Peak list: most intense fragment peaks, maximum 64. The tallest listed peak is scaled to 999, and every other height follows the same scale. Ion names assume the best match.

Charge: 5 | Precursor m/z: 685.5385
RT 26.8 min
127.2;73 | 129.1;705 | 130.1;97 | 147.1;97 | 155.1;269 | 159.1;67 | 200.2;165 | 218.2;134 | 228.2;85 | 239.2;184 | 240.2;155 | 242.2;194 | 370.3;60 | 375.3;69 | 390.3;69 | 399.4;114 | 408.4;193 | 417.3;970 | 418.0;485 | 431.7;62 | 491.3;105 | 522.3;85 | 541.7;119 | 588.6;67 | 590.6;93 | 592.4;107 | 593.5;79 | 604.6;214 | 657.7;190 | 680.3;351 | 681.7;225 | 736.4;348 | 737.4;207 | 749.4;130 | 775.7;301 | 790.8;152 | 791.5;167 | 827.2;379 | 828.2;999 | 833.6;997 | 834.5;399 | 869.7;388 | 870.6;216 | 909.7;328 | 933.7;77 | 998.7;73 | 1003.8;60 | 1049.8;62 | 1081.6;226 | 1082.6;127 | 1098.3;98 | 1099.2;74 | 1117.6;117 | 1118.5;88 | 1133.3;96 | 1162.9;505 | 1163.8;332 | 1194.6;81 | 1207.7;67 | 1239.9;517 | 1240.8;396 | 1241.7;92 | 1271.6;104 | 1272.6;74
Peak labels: 833.6 -> y8, 1239.9 -> b22^2, 1162.9 -> b20^2, 834.5 -> y8 M+1, 736.4 -> y7, 775.7 -> b20^3, 681.7 -> b12^2, 604.6 -> b10^2, 737.4 -> y7 M+1, 200.2 -> a2, 592.4 -> y5, 491.3 -> y4, 1098.3 -> b19^2, 228.2 -> b2, 390.3 -> y3, 1207.7 -> b10
Top hit: NLSYHVHKEVPGADRYQEAEPGIPGSTTSQR
Reliability: good, 90%
Next best: none in contention
Elemental formula: C147H227N45O50
Calculated monoisotopic mass: 3422.6603 Da
Share of listed intensity explained: 31%
Backbone bonds with an ion: 11 of 30
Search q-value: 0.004
Protein: Splicing regulator ARVCF (Arvcf, P98203)
Taxon: Mus musculus
Measured neutral mass: 3422.656 Da

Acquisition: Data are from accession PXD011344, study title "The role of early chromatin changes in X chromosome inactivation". Taxon: Mus musculus. The study examines the order of chromatin and transcription changes during X chromosome loss of activity, induced by doxycycline-driven Xist expression in female mouse embryonic stem cells. To find HDAC3 interaction partners, anti-FLAG immunoprecipitations from endogenously 3xFLAG-tagged HDAC3 cells were compared with untagged parental cells by label-free mass spectrometry, in five replicates each. The sample: strain: TX1072 female embryonic stem cell line or derived clone; material: embryonic stem cell nuclear extract; extract: anti-FLAG immunoprecipitation, on-bead digest. Enzyme: trypsin. Instrument: Orbitrap Fusion; fragmentation: HCD. The fragment scans are low resolution (about ±0.5 m/z).